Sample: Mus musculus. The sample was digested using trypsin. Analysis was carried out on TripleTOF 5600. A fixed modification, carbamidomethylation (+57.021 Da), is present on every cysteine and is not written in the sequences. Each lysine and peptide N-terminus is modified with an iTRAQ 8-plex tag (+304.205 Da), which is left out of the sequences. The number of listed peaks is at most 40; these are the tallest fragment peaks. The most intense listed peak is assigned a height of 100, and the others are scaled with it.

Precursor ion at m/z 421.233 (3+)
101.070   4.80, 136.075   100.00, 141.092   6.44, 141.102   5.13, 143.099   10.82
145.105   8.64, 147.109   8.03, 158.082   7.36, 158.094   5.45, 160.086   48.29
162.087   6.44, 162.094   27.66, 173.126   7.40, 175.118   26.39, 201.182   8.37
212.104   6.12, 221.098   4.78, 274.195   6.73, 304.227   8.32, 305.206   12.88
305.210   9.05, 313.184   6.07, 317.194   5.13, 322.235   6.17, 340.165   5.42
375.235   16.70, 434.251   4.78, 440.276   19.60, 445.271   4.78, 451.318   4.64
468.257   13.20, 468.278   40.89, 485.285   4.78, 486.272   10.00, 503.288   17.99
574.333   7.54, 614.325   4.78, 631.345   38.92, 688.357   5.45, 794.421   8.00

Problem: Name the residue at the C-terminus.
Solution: That is arginine (R).

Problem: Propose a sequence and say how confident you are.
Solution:
1. YYGAQTVR | firm

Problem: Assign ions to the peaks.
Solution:
| m/z | ion |
|---|---|
| 101.070 | imm. Q |
| 136.075 | imm. Y |
| 158.094 | y1-NH3 |
| 175.118 | y1 |
| 375.235 | y3 |
| 440.276 | a1 |
| 468.278 | b1 |
| 485.285 | y4-H2O |
| 486.272 | y4-NH3 |
| 503.288 | y4 |
| 574.333 | y5 |
| 614.325 | y6-NH3 |
| 631.345 | b2 |
| 688.357 | b3 |
| 794.421 | y7 |